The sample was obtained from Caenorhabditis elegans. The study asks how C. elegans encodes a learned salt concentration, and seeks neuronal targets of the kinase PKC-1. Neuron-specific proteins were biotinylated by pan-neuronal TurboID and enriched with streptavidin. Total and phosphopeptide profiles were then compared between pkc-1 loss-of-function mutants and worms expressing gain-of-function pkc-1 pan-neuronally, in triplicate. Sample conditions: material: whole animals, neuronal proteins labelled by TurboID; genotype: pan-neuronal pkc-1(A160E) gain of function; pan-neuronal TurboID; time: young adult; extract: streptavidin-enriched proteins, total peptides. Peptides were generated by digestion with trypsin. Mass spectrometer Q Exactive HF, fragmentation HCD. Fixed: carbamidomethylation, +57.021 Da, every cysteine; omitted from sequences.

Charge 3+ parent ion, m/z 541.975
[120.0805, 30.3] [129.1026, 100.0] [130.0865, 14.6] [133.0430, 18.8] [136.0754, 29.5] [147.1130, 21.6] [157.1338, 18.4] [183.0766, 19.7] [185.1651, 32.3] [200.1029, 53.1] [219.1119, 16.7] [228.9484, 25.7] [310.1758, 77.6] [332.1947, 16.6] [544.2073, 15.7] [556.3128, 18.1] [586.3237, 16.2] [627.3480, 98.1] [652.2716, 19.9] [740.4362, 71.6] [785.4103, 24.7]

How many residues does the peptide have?
Its length is 14 residues.

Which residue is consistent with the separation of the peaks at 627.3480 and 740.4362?
The spacing of 113.0882 matches leucine or isoleucine (L/I), whose residue mass is 113.0841.

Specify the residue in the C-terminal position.
That is lysine (K).

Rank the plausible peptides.
AQKVTEQVLAFVYK
Probability correct: 99%

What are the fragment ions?
147.1130 = y(1), 310.1758 = y(2), 556.3128 = y(4), 627.3480 = y(5), 740.4362 = y(6), 200.1029 = b(2), 785.4103 = b(7), 129.1026 = y(1)-H2O, 130.0865 = y(1)-NH3, 183.0766 = b(2)-NH3, 219.1119 = internal AF, 332.1947 = internal LAF, 120.0805 = Imm-F, 136.0754 = Imm-Y

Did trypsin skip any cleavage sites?
1: after K3.

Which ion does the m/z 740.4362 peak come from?
The peak at m/z 740.4362 belongs to y(6), i.e. the last 6 residues (LAFVYK), charge 1+.